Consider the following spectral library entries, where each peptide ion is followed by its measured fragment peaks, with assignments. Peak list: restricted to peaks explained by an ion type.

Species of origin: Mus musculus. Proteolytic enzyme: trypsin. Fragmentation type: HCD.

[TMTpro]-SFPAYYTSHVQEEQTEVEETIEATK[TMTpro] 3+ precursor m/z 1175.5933
110.07 ... 999 [immonium H]; 136.08 ... 578 [immonium Y]; 305.21 ... 307 [intact tag]
392.25 ... 709 [b1]; 451.32 ... 737 [y1]; 511.32 ... 257 [a2]
521.31 ... 171 [b2-H2O]; 539.32 ... 919 [b2]; 552.37 ... 694 [y2]
623.41 ... 707 [y3]; 670.83 ... 366 [b9-H2O(2+)]; 679.84 ... 256 [b9(2+)]
680.34 ... 273 [b9(2+) 13C]; 707.41 ... 985 [b4]; 729.37 ... 273 [b10(2+)]
752.45 ... 614 [y4]; 793.40 ... 216 [b11(2+)]; 793.90 ... 306 [b11(2+) 13C]
842.47 ... 221 [a5]; 857.92 ... 176 [b12(2+)]; 858.43 ... 247 [b12(2+) 13C]
865.53 ... 234 [y5]; 870.47 ... 952 [b5]; 922.45 ... 151 [b13(2+)]
922.95 ... 246 [b13(2+) 13C]; 966.58 ... 246 [y6]; 1033.53 ... 385 [b6]
1095.62 ... 156 [y7]; 1134.58 ... 348 [b7]; 1203.60 ... 343 [b8-H2O]
1221.61 ... 497 [b8]; 1224.67 ... 174 [y8]
Reliability: 0.99

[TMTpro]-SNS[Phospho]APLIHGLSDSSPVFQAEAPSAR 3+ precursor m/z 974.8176
110.07 ... 795 [immonium H]; 175.12 ... 130 [y1]; 195.09 ... 237 [internal-HG]
413.21 ... 144 [y4-NH3]; 430.24 ... 294 [y4]; 501.28 ... 471 [y5]
506.29 ... 156 [b2]; 553.82 ... 135 [b8-H3PO4(2+)]; 554.32 ... 148 [b8-H3PO4(2+) 13C]
575.31 ... 379 [b3-H3PO4]; 582.33 ... 227 [b9-H3PO4(2+)]; 582.83 ... 276 [b9-H3PO4(2+) 13C]
630.32 ... 138 [y6]; 631.32 ... 144 [b9(2+)]; 646.35 ... 999 [b4-H3PO4]
701.36 ... 185 [y7]; 829.42 ... 133 [y8]; 856.49 ... 482 [b6-H3PO4]
954.46 ... 194 [b6]; 969.57 ... 447 [b7-H3PO4]; 976.49 ... 183 [y9]
1067.55 ... 139 [b7]; 1172.61 ... 445 [y11]; 1173.61 ... 629 [y11 13C]
1346.67 ... 203 [y13]; 1548.73 ... 157 [y15]
Reliability: 0.90
Runners-up: [TMTpro]-S[Phospho]NSAPLIHGLSDSSPVFQAEAPSAR, 0.05

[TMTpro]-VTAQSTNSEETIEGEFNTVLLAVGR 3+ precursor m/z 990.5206
120.08 ... 206 [immonium F]; 175.12 ... 197 [y1]; 217.08 ... 144 [internal-SE]
232.14 ... 345 [y2]; 305.22 ... 212 [intact tag]; 331.21 ... 218 [y3]
402.25 ... 423 [y4]; 404.28 ... 570 [b1]; 505.33 ... 406 [b2]
515.33 ... 294 [y5]; 576.37 ... 546 [b3]; 628.42 ... 390 [y6]
704.43 ... 999 [b4]; 727.48 ... 172 [y7]; 791.46 ... 432 [b5]
828.53 ... 140 [y8]; 874.50 ... 178 [b6-H2O]; 892.51 ... 327 [b6]
942.57 ... 280 [y9]; 1006.55 ... 334 [b7]; 1089.64 ... 362 [y10]
1093.58 ... 163 [b8]; 1218.69 ... 162 [y11]; 1275.71 ... 675 [y12]
1276.71 ... 762 [y12 13C]; 1351.67 ... 127 [b10]; 1404.75 ... 598 [y13]
Reliability: 0.99

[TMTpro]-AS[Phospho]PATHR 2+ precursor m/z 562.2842
110.07 ... 38 [immonium H]; 175.12 ... 196 [y1]; 295.15 ... 25 [y2-NH3]
312.18 ... 67 [y2]; 348.26 ... 24 [a1]; 376.25 ... 51 [b1]
413.23 ... 54 [y3]; 445.27 ... 373 [b2-H3PO4]; 513.30 ... 999 [prec-H3PO4(2+)]
553.28 ... 77 [prec-H2O(2+)]; 564.29 ... 37 [y5-NH3]; 581.32 ... 521 [y5]
613.36 ... 31 [b4-H3PO4]; 650.34 ... 33 [y6-H3PO4]; 714.41 ... 46 [b5-H3PO4]
851.47 ... 24 [b6-H3PO4]
Reliability: 0.99